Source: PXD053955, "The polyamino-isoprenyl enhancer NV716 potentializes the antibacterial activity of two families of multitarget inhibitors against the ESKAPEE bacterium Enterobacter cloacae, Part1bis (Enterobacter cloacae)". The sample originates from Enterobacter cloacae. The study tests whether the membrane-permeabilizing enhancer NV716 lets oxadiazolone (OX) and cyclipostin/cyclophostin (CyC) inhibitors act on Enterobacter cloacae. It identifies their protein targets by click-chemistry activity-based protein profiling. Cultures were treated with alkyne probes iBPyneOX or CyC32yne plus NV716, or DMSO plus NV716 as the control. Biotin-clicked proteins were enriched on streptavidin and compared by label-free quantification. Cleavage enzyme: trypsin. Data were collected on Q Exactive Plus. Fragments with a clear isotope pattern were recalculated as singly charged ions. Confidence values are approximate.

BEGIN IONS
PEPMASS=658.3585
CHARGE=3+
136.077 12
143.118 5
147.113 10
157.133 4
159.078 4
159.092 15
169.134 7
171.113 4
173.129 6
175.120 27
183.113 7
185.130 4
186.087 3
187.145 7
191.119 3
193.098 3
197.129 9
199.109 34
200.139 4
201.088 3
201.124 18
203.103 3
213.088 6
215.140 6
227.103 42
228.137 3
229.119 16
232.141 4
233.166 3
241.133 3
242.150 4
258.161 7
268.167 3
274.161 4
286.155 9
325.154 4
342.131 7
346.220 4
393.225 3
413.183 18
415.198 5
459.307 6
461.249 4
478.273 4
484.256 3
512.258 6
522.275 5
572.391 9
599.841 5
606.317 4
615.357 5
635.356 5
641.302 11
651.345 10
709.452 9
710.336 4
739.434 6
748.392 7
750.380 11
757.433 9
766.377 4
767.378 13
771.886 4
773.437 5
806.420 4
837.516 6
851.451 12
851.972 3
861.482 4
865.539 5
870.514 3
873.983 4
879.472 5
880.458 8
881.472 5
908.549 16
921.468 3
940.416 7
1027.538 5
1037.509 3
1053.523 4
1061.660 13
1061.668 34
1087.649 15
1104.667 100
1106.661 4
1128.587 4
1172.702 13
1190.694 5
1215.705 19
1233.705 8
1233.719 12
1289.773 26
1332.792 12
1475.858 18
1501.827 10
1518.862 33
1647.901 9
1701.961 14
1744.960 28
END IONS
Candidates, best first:
1. IDPEWVEPVAQHLLK(carb)R: 90%
Modifications: carbamylation on K15 | Molecular formula: C90H141N25O25 | Precursor error: +0.3 ppm | Explained intensity: 42% | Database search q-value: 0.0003 | Precursor neutral mass: 1972.054 Da | Stretches of unproven order: I1-D2, P8-V9
Peak annotations:
159.09	Imm-W
175.12	y1
201.12	a2
229.12	b2
268.17	internal PVA
342.13	internal DPE
346.22	y2
413.18	internal PEW
415.20	internal EWV
459.31	y3
572.39	y4
641.30	b5
709.45	y5
837.52	y6
908.55	y7
1087.65	y9-NH3
1104.67	y9
1215.71	y10-H2O
1233.71	y10
1332.79	y11
1501.83	y12-NH3
1518.86	y12
1647.90	y13
1744.96	y14